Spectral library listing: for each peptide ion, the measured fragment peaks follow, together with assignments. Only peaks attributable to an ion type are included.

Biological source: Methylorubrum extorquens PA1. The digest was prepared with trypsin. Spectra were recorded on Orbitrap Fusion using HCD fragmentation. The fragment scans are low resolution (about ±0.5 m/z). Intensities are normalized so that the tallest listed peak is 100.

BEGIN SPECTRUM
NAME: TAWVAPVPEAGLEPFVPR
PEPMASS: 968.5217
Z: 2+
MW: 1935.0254
m/z	intensity %	assignment
159.0	100	immonium W
173.1	46	b(2)
272.2	43	y(2)
359.2	92	b(3)
360.1	33	b(3) 13C
440.3	27	b(4)-H2O
458.1	51	b(4)
484.3	21	y(9)-H2O(2+)
511.3	33	b(5)-H2O
529.4	46	b(5)
606.6	76	y(11)(2+)
615.4	49	y(5)
704.6	17	y(13)(2+)
744.6	18	y(6)
914.5	14	y(8)
918.2	16	y(17)(2+)
959.6	24	precursor-H2O(2+)
985.6	15	y(9)
1211.7	68	y(11)
1212.7	62	y(11) 13C
1407.8	76	y(13)
1408.7	83	y(13) 13C
END SPECTRUM
ID confidence: 99%

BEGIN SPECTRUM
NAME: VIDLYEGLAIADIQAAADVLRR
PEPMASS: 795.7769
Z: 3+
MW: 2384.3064
m/z	intensity %	assignment
136.1	6	immonium Y
185.1	40	a(2)
213.1	26	b(2)
272.2	8	y(4)(2+)
328.1	42	b(3)
413.2	10	a(4)
441.4	7	b(4)
543.5	9	y(4)
556.8	28	y(10)(2+)
594.7	8	y(17)(3+)
614.4	12	y(11)(2+)
650.1	14	y(12)(2+)
706.6	25	y(13)(2+)
742.2	26	y(14)(2+)
789.5	6	y(15)-H2O(2+)
798.5	6	y(15)(2+)
827.3	88	y(16)(2+)
855.6	7	b(17)-H2O(2+)
882.8	12	y(17)-H2O(2+) or y(17)-NH3(2+)
892.0	100	y(17)(2+)
973.3	79	y(18)(2+)
1029.7	8	y(19)(2+)
1087.5	73	b(10) or y(20)(2+)
1386.7	7	b(13)
END SPECTRUM
ID confidence: 99%

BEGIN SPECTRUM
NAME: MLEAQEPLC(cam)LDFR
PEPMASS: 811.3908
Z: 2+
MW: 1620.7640
m/z	intensity %	assignment
175.2	6	y(1)
217.1	52	a(2)
245.0	28	b(2)
322.1	43	y(2)
374.2	23	b(3)
437.1	14	y(3)
445.2	14	b(4)
460.6	7	y(7)(2+)
550.3	7	y(4)
573.2	11	b(5)
702.4	6	b(6)
710.3	17	y(5)
799.5	11	b(7)
902.6	5	y(7)-H2O
920.5	100	y(7)
921.5	33	y(7) 13C
1031.6	6	y(8)-H2O
1049.6	32	y(8)
1050.5	9	y(8) 13C
1160.6	6	y(9)-NH3
1177.7	19	y(9)
1248.6	20	y(10)
END SPECTRUM
ID confidence: 99%

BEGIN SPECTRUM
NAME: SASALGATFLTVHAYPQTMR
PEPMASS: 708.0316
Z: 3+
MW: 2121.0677
m/z	intensity %	assignment
131.1	22	a(2)
159.1	23	b(2)
228.1	16	b(3)-H2O
246.2	14	b(3)
299.0	34	b(4)-H2O
317.0	12	y(5)(2+) or b(4)
412.2	8	b(5)-H2O
602.4	8	y(10)(2+)
632.5	26	y(5)
633.4	10	y(5) 13C
659.1	13	y(11)(2+)
732.7	12	y(12)(2+)
783.1	22	y(13)(2+)
795.6	11	y(6)
847.4	100	y(15)(2+)
866.6	19	y(7)
1003.6	17	y(8)
1102.8	7	y(9)
END SPECTRUM
ID confidence: 99%